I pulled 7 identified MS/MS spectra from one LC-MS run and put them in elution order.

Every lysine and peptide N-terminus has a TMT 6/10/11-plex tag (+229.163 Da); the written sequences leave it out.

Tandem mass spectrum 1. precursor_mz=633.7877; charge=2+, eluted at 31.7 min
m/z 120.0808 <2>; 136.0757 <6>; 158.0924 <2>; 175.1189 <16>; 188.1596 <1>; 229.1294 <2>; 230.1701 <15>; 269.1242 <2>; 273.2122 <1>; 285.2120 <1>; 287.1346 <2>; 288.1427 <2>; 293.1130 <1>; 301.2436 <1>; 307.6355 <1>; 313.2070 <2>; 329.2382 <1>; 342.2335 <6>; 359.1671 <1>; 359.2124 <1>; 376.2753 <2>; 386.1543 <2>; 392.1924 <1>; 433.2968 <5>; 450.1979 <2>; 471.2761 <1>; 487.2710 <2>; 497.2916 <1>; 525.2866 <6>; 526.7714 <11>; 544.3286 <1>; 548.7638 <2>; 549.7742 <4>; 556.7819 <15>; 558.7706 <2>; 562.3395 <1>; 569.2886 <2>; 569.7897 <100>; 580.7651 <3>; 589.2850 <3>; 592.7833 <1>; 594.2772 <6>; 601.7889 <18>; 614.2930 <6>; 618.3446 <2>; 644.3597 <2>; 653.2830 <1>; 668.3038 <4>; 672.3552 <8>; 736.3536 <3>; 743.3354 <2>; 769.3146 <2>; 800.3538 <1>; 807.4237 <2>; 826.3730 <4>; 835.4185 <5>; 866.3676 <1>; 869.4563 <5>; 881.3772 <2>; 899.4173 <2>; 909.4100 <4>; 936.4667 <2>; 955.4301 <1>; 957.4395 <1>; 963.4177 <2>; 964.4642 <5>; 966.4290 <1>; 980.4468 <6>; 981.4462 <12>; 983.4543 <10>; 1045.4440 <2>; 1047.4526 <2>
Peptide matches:
1) M(+15.99)M(+15.99)EFYER: probable, 90%
Mods: oxidation on M1 and oxidation on M2
Precursor neutral mass: 1265.561 Da
Order not shown by the fragments: M1-M2
Identified fragments:
m/z 120.08: immonium F
m/z 136.08: immonium Y
m/z 158.09: y1-NH3
m/z 175.12: y1
m/z 230.17: cleaved tag
m/z 287.13: y2-NH3
m/z 450.20: y3-NH3
m/z 589.29: b3-CH4SO
m/z 601.79: parent-CH4SO 2+
m/z 614.29: y4
m/z 653.28: b3
m/z 736.35: b4-CH4SO
m/z 743.34: y5
m/z 800.35: b4
m/z 826.37: y6-CH4SO
m/z 899.42: b5-CH4SO
m/z 963.42: b5

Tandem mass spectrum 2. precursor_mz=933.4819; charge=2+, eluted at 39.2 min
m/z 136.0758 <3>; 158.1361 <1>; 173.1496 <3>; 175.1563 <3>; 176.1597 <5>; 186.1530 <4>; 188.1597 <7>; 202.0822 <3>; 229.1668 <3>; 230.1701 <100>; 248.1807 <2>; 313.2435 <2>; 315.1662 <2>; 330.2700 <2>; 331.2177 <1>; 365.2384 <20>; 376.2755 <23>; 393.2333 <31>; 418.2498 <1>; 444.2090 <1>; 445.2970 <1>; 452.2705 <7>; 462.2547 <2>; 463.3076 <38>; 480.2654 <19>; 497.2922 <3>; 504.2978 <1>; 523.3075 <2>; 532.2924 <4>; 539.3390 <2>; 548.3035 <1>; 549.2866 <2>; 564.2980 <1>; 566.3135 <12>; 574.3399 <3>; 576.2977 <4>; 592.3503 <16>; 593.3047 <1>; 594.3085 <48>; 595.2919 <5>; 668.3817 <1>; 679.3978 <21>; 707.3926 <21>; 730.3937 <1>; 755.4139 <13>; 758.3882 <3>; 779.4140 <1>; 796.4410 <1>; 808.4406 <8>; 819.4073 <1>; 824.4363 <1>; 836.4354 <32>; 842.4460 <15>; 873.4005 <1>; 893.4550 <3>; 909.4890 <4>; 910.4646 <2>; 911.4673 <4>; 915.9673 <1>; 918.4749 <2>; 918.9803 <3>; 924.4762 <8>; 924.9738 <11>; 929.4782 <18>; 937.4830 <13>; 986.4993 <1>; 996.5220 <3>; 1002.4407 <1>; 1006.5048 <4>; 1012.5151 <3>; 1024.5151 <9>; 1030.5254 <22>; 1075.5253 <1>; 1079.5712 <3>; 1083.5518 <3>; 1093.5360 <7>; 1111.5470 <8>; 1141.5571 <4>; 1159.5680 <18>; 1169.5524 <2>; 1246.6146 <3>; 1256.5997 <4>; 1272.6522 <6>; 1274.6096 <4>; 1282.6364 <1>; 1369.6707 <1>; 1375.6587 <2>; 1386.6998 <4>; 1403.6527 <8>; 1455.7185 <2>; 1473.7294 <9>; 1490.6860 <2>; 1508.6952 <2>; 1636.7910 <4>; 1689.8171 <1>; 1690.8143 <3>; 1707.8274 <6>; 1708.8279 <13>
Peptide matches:
1) YSNIETSSYESK: confident, 99%
Mods: only the fixed ones
Precursor neutral mass: 1864.949 Da
Order not shown by the fragments: none
Identified fragments:
m/z 136.08: immonium Y
m/z 202.08: internal-SN
m/z 230.17: cleaved tag
m/z 315.17: internal-SNI
m/z 365.24: a1
m/z 376.28: y1
m/z 393.23: b1
m/z 444.21: internal-SNIE
m/z 445.30: y2-H2O
m/z 452.27: a2
m/z 462.25: b2-H2O
m/z 463.31: y2
m/z 480.27: b2
m/z 566.31: a3
m/z 574.34: y3-H2O
m/z 576.30: b3-H2O
m/z 592.35: y3
m/z 594.31: b3
m/z 679.40: a4
m/z 707.39: b4
m/z 755.41: y4
m/z 808.44: a5
m/z 819.41: b5-NH3
m/z 824.44: y5-H2O
m/z 836.44: b5
m/z 842.45: y5
m/z 909.49: a6
m/z 911.47: y6-H2O
m/z 924.48: parent-H2O 2+
m/z 924.97: parent-NH3 2+
m/z 929.48: y6
m/z 937.48: b6
m/z 996.52: a7
m/z 1006.50: b7-H2O
m/z 1012.52: y7-H2O
m/z 1024.52: b7
m/z 1030.53: y7
m/z 1083.55: a8
m/z 1093.54: b8-H2O
m/z 1111.55: b8
m/z 1141.56: y8-H2O
m/z 1159.57: y8
m/z 1246.61: a9
m/z 1256.60: b9-H2O
m/z 1272.65: y9
m/z 1274.61: b9
m/z 1369.67: y10-NH3
m/z 1375.66: a10
m/z 1386.70: y10
m/z 1403.65: b10
m/z 1455.72: y11-H2O
m/z 1473.73: y11
m/z 1490.69: b11

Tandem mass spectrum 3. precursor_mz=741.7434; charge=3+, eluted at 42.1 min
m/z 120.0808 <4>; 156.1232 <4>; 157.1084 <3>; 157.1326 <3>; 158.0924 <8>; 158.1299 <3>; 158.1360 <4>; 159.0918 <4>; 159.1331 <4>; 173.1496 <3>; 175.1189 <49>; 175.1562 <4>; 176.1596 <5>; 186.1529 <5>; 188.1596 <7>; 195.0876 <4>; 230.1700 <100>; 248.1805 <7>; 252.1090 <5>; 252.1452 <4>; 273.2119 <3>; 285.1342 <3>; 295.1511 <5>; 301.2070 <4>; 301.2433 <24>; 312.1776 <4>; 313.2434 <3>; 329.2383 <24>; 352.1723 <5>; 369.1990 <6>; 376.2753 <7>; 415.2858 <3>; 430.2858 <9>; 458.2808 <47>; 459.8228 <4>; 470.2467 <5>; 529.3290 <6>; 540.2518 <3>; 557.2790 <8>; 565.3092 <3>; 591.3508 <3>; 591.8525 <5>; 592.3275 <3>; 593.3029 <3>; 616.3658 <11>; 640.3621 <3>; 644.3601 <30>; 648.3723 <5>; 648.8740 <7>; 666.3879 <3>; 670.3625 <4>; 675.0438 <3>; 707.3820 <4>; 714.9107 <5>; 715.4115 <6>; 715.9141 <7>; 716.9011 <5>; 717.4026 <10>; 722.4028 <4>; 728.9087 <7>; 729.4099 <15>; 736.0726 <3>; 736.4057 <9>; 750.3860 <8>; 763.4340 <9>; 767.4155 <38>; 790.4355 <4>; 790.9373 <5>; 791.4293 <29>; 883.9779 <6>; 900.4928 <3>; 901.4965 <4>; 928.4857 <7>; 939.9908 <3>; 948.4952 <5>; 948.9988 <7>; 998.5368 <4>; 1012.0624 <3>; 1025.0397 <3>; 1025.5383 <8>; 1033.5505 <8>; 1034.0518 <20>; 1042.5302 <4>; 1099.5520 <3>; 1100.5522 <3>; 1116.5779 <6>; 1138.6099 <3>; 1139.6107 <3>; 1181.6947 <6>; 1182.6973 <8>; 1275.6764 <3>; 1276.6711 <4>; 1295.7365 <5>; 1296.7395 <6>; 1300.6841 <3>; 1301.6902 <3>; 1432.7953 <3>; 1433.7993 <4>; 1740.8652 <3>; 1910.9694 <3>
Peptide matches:
1) VEWFHNGKPLSTGHR: confident, 99%
Mods: only the fixed ones
Precursor neutral mass: 2222.208 Da
Order not shown by the fragments: none
Identified fragments:
m/z 120.08: immonium F
m/z 157.11: y1-H2O
m/z 158.09: y1-NH3
m/z 159.09: immonium W
m/z 175.12: y1
m/z 195.09: internal-GH
m/z 230.17: cleaved tag
m/z 252.11: internal-HN
m/z 285.13: internal-FH
m/z 295.15: y2-NH3
m/z 301.24: a1
m/z 312.18: y2
m/z 329.24: b1
m/z 352.17: y3-NH3
m/z 369.20: y3
m/z 415.29: internal-GK
m/z 430.29: a2
m/z 458.28: b2
m/z 470.25: y4
m/z 529.33: internal-NGK
m/z 540.25: y5-NH3
m/z 557.28: y5
m/z 591.35: y9 2+
m/z 593.30: internal-PLSTGH
m/z 616.37: a3
m/z 644.36: b3
m/z 648.37: y10 2+
m/z 648.87: y10 2+ isotope
m/z 666.39: internal-HNGK
m/z 670.36: y6
m/z 716.90: y11 2+
m/z 728.91: b8 2+
m/z 736.07: parent-NH3 3+
m/z 750.39: y7-NH3
m/z 763.43: a4
m/z 767.42: y7
m/z 790.44: y12 2+
m/z 790.94: y12 2+ isotope
m/z 791.43: b4
m/z 900.49: a5
m/z 901.50: a5 isotope
m/z 928.49: b5
m/z 1042.53: b6
m/z 1099.55: b7
m/z 1100.55: b7 isotope
m/z 1181.69: y9
m/z 1182.70: y9 isotope
m/z 1295.74: y10
m/z 1296.74: y10 isotope
m/z 1432.80: y11
m/z 1433.80: y11 isotope

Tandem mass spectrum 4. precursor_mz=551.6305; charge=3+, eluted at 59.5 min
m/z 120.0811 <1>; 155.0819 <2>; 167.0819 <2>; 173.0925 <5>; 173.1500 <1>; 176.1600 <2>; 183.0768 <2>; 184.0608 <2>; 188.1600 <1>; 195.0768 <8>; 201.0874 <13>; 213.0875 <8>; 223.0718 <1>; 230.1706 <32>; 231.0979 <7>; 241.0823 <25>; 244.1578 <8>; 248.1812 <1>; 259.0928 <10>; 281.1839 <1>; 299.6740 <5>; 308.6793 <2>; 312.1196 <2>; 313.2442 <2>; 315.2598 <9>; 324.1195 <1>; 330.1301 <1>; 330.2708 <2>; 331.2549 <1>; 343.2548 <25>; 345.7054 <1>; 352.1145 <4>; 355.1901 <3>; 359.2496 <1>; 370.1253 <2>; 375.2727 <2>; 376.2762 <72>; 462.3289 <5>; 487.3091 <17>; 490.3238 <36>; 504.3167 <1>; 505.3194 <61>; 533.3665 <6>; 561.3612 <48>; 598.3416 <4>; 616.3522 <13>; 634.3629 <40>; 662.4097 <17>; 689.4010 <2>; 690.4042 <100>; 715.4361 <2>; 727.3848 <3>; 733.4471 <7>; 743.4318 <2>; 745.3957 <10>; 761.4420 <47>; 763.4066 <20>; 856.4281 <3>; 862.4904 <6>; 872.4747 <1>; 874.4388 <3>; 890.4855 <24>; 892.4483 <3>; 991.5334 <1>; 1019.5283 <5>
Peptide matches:
1) LFAEAEEEEK: confident, 99%
Mods: only the fixed ones
Precursor neutral mass: 1651.870 Da
Order not shown by the fragments: none
Identified fragments:
m/z 120.08: immonium F
m/z 173.09: internal-AE-CO
m/z 183.08: internal-AE-H2O
m/z 201.09: internal-AE
m/z 230.17: cleaved tag
m/z 231.10: internal-EE-CO
m/z 241.08: internal-EE-H2O
m/z 244.16: y2-H2O 2+
m/z 259.09: internal-EE
m/z 308.68: y3-H2O 2+
m/z 312.12: internal-EAE-H2O
m/z 315.26: a1
m/z 330.13: internal-EAE
m/z 343.25: b1
m/z 359.25: y1-NH3
m/z 376.28: y1
m/z 462.33: a2
m/z 487.31: y2-H2O
m/z 490.32: b2
m/z 505.32: y2
m/z 533.37: a3
m/z 561.36: b3
m/z 616.35: y3-H2O
m/z 634.36: y3
m/z 662.41: a4
m/z 690.40: b4
m/z 733.45: a5
m/z 743.43: b5-H2O
m/z 745.40: y4-H2O
m/z 761.44: b5
m/z 763.41: y4
m/z 862.49: a6
m/z 872.47: b6-H2O
m/z 874.44: y5-H2O
m/z 890.49: b6
m/z 892.45: y5
m/z 991.53: a7
m/z 1019.53: b7

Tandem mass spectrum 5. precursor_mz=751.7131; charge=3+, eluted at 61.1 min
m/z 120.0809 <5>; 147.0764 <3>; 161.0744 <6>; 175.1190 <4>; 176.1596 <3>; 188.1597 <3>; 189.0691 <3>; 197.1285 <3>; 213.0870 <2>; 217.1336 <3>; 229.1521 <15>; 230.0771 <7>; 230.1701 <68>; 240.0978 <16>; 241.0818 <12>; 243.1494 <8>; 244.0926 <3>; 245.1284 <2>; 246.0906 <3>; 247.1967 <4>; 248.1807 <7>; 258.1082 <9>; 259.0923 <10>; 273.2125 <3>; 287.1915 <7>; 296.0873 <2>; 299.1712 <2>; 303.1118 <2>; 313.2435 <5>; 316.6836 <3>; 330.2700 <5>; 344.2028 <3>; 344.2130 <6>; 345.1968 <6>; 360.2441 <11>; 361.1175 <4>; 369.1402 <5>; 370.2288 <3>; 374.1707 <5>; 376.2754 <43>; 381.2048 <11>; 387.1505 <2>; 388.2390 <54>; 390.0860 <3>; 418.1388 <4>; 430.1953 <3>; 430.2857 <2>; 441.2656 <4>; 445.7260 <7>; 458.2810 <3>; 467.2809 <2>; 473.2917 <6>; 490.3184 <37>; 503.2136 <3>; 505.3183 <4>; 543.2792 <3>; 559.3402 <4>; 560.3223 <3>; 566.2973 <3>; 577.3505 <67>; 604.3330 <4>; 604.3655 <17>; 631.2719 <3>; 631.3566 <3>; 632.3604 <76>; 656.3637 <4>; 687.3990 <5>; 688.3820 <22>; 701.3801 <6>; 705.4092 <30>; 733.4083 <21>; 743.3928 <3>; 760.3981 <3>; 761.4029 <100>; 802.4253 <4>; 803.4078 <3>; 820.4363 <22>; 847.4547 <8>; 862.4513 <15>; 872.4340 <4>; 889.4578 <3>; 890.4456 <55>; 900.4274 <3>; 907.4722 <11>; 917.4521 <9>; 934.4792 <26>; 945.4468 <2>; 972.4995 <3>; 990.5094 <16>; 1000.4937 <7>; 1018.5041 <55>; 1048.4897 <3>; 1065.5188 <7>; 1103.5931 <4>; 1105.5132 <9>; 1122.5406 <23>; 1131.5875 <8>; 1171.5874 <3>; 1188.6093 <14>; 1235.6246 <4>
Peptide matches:
1) GTPFEEQLGMNDQSNK: confident, 99%
Mods: only the fixed ones
Precursor neutral mass: 2252.117 Da
Order not shown by the fragments: P3-F4
Identified fragments:
m/z 120.08: immonium F
m/z 161.07: internal-GM-CO
m/z 189.07: internal-GM
m/z 217.13: internal-PF-CO
m/z 230.08: internal-ND
m/z 230.17: cleaved tag
m/z 240.10: internal-EQ-H2O
m/z 241.08: internal-EE-H2O
m/z 244.09: internal-DQ
m/z 245.13: internal-PF
m/z 246.09: internal-MN
m/z 258.11: internal-EQ
m/z 259.09: internal-EE
m/z 287.19: b1
m/z 299.17: internal-QLG
m/z 303.11: internal-GMN
m/z 344.20: y4-H2O 2+
m/z 360.24: a2
m/z 361.12: internal-MND
m/z 369.14: internal-EEQ-H2O
m/z 370.23: b2-H2O
m/z 374.17: internal-PFE
m/z 376.28: y1
m/z 387.15: internal-EEQ
m/z 388.24: b2
m/z 418.14: internal-GMND
m/z 467.28: b3-H2O
m/z 473.29: y2-NH3
m/z 490.32: y2
m/z 503.21: internal-PFEE
m/z 559.34: y3-H2O
m/z 560.32: y3-NH3
m/z 577.35: y3
m/z 604.37: a4
m/z 631.27: internal-PFEEQ
m/z 632.36: b4
m/z 687.40: y4-H2O
m/z 688.38: y4-NH3
m/z 705.41: y4
m/z 733.41: a5
m/z 743.39: b5-H2O
m/z 761.40: b5
m/z 802.43: y5-H2O
m/z 803.41: y5-NH3
m/z 820.44: y5
m/z 862.45: a6
m/z 872.43: b6-H2O
m/z 890.45: b6
m/z 917.45: y6-NH3
m/z 934.48: y6
m/z 990.51: a7
m/z 1000.49: b7-H2O
m/z 1018.50: b7
m/z 1048.49: y7-NH3
m/z 1065.52: y7
m/z 1103.59: a8
m/z 1105.51: y8-NH3
m/z 1122.54: y8
m/z 1131.59: b8
m/z 1171.59: b9-NH3
m/z 1188.61: b9
m/z 1235.62: y9

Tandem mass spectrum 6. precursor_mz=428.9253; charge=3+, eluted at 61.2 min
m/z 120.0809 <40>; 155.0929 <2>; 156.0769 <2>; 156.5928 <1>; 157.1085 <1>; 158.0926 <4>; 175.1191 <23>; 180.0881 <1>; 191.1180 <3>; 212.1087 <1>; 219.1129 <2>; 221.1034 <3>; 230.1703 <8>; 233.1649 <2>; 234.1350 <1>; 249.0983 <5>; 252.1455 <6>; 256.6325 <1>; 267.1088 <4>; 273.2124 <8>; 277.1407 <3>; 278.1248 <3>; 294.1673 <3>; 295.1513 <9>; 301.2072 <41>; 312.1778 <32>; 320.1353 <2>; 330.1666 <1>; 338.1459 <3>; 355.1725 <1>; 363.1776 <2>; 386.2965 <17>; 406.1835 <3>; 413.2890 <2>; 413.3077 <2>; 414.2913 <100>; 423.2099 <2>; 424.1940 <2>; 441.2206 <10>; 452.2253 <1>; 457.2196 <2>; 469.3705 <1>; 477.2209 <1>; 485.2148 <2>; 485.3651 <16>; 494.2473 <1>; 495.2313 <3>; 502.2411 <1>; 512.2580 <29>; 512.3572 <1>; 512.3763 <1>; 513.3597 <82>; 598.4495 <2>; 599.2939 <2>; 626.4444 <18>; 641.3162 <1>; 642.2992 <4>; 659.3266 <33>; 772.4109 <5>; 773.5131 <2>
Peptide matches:
1) ALVIFAEHR: confident, 99%
Mods: only the fixed ones
Precursor neutral mass: 1283.754 Da
Order not shown by the fragments: none
Identified fragments:
m/z 120.08: immonium F
m/z 156.59: y2 2+
m/z 157.11: y1-H2O
m/z 158.09: y1-NH3
m/z 175.12: y1
m/z 191.12: internal-FA-CO
m/z 212.11: y3-H2O 2+
m/z 219.11: internal-FA
m/z 230.17: cleaved tag
m/z 249.10: internal-EH-H2O
m/z 256.63: y4 2+
m/z 267.11: internal-EH
m/z 273.21: a1
m/z 294.17: y2-H2O
m/z 295.15: y2-NH3
m/z 301.21: b1
m/z 312.18: y2
m/z 320.14: internal-AEH-H2O
m/z 330.17: y5 2+
m/z 338.15: internal-AEH
m/z 386.30: a2
m/z 414.29: b2
m/z 423.21: y3-H2O
m/z 424.19: y3-NH3
m/z 441.22: y3
m/z 485.21: internal-FAEH
m/z 485.37: a3
m/z 494.25: y4-H2O
m/z 495.23: y4-NH3
m/z 512.26: y4
m/z 513.36: b3
m/z 598.45: a4
m/z 626.44: b4
m/z 641.32: y5-H2O
m/z 642.30: y5-NH3
m/z 659.33: y5
m/z 772.41: y6
m/z 773.51: b5

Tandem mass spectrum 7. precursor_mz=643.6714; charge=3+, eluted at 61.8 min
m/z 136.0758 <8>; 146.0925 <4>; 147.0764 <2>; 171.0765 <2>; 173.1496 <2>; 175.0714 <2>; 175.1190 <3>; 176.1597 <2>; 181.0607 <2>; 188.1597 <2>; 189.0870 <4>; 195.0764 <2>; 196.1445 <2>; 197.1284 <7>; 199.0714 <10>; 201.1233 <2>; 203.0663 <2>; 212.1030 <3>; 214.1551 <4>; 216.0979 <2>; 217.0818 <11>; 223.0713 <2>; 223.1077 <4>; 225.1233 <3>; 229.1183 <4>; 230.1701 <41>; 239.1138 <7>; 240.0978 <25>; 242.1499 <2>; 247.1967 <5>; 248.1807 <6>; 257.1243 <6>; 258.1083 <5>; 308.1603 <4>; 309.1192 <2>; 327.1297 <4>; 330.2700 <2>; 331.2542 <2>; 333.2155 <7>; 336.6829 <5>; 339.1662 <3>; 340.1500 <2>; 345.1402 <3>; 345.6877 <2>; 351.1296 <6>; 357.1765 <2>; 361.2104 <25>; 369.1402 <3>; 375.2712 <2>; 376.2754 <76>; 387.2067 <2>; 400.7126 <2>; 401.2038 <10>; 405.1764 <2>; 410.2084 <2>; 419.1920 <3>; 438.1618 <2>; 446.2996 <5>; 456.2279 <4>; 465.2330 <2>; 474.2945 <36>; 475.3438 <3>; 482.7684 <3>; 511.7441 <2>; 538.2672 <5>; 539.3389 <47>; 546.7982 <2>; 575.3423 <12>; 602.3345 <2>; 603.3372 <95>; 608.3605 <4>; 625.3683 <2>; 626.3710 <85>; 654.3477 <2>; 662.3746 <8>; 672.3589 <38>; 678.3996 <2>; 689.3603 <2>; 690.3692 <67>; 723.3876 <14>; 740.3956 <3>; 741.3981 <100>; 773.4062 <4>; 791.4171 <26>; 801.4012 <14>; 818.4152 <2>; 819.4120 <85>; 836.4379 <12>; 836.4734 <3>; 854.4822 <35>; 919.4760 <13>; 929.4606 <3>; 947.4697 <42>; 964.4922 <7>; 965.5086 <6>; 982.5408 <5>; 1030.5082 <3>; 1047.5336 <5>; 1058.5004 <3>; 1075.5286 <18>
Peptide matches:
1) MLESEQQLDSYK: confident, 99%
Mods: only the fixed ones
Precursor neutral mass: 1927.992 Da
Order not shown by the fragments: none
Identified fragments:
m/z 136.08: immonium Y
m/z 175.07: internal-DS-CO
m/z 189.09: internal-ES-CO
m/z 199.07: internal-ES-H2O
m/z 201.12: internal-LD-CO
m/z 203.07: internal-DS
m/z 214.16: internal-QL-CO
m/z 217.08: internal-ES
m/z 229.12: internal-LD
m/z 230.17: cleaved tag
m/z 240.10: internal-EQ-H2O
m/z 242.15: internal-QL
m/z 257.12: internal-QQ
m/z 258.11: internal-EQ
m/z 327.13: internal-SEQ-H2O
m/z 333.22: a1
m/z 345.14: internal-SEQ
m/z 357.18: internal-QLD
m/z 361.21: b1
m/z 376.28: y1
m/z 446.30: a2
m/z 474.29: b2
m/z 482.77: y6-H2O 2+
m/z 539.34: y2
m/z 546.80: y7-H2O 2+
m/z 575.34: a3
m/z 603.34: b3
m/z 608.36: y3-H2O
m/z 626.37: y3
m/z 662.37: a4
m/z 672.36: b4-H2O
m/z 690.37: b4
m/z 723.39: y4-H2O
m/z 741.40: y4
m/z 791.42: a5
m/z 801.40: b5-H2O
m/z 819.41: b5
m/z 836.47: y5-H2O
m/z 854.48: y5
m/z 919.48: a6
m/z 929.46: b6-H2O
m/z 947.47: b6
m/z 965.51: y6-NH3
m/z 982.54: y6
m/z 1047.53: a7
m/z 1058.50: b7-NH3
m/z 1075.53: b7

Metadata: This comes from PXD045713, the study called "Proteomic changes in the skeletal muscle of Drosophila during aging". The sample was obtained from Drosophila melanogaster. Conditions of this sample: run type: fraction series; strain: w1118; material: thorax (skeletal muscle), male; mixed conditions: age 1 week and 8 weeks; fraction: 11. Enzyme used for proteolysis: trypsin. The peptide ions were fragmented by HCD; the mass spectrometer was Orbitrap Fusion.